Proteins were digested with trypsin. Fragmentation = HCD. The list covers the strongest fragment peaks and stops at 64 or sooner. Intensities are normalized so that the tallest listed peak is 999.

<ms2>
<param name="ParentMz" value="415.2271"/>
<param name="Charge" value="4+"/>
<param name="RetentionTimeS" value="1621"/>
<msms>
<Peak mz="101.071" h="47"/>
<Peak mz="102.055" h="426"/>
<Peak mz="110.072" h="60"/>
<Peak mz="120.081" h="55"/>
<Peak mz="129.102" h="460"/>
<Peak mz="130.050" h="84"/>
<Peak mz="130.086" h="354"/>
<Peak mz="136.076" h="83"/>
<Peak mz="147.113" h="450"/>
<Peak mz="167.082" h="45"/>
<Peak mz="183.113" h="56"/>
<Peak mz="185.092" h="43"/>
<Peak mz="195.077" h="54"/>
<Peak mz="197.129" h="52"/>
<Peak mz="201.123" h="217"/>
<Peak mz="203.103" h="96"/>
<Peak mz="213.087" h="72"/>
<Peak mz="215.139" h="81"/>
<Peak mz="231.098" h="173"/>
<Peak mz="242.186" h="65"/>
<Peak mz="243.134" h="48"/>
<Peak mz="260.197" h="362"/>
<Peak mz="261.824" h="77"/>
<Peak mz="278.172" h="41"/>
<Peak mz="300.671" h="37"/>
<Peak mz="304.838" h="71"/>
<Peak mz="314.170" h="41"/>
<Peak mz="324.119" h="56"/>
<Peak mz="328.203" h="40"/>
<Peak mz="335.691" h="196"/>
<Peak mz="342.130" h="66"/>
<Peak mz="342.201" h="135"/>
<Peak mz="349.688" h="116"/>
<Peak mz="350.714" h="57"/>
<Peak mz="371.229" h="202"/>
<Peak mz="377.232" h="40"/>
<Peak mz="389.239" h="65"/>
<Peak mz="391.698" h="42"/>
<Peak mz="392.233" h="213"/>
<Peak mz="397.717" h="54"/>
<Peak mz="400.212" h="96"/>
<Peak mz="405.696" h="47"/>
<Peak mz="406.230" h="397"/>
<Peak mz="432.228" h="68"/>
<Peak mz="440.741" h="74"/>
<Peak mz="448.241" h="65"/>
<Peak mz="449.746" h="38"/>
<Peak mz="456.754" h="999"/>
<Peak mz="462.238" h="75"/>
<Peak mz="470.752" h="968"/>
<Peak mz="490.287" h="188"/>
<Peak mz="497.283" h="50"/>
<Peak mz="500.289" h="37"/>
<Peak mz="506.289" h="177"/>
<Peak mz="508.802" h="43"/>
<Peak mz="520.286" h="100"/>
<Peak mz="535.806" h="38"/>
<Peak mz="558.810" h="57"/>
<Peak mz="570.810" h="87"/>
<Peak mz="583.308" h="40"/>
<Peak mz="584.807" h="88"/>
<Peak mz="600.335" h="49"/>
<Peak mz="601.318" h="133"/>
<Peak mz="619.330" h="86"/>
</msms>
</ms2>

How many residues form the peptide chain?
13 residues in total.

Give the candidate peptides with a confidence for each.
1. IERRQQEVETELK (high)

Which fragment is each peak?
470.752 is b7++, 129.102 is y1-H2O, 147.113 is y1, 102.055 is imm. E, 406.230 is b6++, 260.197 is y2, 130.086 is y1-NH3, 371.229 is y3-H2O, 490.287 is y4, 231.098 is int. ET, 342.201 is b5++, 601.318 is y5-H2O, 520.286 is b8++, 203.103 is int. ET-CO, 584.807 is b9++, 619.330 is y5, 215.139 is a2, 462.238 is b7-NH3++, 213.087 is int. ET-H2O, 242.186 is y2-H2O, 389.239 is y3, 397.717 is b6-NH3++, 243.134 is b2, 101.071 is imm. Q, 314.170 is b7+++, 278.172 is b4++

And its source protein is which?
U1 small nuclear ribonucleoprotein 70 kDa (Snrnp70, Q62376), residues 75 to 87.

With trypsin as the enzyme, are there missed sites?
2, on the C-terminal side of R3 and R4.